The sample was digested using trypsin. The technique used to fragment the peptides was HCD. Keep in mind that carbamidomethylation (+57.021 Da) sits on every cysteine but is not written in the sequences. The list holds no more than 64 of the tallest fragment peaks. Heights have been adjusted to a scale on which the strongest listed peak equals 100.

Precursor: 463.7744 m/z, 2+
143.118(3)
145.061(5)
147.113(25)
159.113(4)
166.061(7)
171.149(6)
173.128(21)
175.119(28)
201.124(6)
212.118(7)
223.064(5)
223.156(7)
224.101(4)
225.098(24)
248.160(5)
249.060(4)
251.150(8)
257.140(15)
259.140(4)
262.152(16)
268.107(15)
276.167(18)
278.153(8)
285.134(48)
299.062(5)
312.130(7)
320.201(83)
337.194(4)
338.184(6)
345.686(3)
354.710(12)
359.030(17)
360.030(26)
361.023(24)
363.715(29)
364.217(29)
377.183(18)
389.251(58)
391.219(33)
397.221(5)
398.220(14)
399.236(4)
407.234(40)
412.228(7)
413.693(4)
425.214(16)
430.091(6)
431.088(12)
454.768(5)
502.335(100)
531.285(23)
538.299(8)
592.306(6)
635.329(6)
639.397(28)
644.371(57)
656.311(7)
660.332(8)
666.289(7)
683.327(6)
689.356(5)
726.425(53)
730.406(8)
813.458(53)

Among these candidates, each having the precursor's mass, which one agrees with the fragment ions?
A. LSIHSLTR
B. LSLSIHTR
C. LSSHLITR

Option C, LSSHLITR. How many b and y ions does each candidate match? 9 for A, 7 for B and 13 for C.

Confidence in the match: confident
Annotated peaks: 175.119 is y1; 276.167 is y2; 389.251 is y3; 502.335 is y4; 639.397 is y5; 320.201 is y5++; 726.425 is y6; 363.715 is y6++; 813.458 is y7; 407.234 is y7++; 201.124 is b2; 425.214 is b4; 538.299 is b5; 259.140 is y2-NH3; 354.710 is y6-H2O++; 173.128 is a2; 397.221 is a4; 454.768 is parent-H2O++; 223.156 is int(HL-CO); 225.098 is int(SH); 251.150 is int(HL); 312.130 is int(SSH); 338.184 is int(SHL)
Probable second peptide in the scan: FHLGNNVK/2 at m/z 464.75, with 147.113 is y1; 285.134 is b2; 398.220 is b3; 531.285 is y5; 644.371 is y6; 683.327 is b6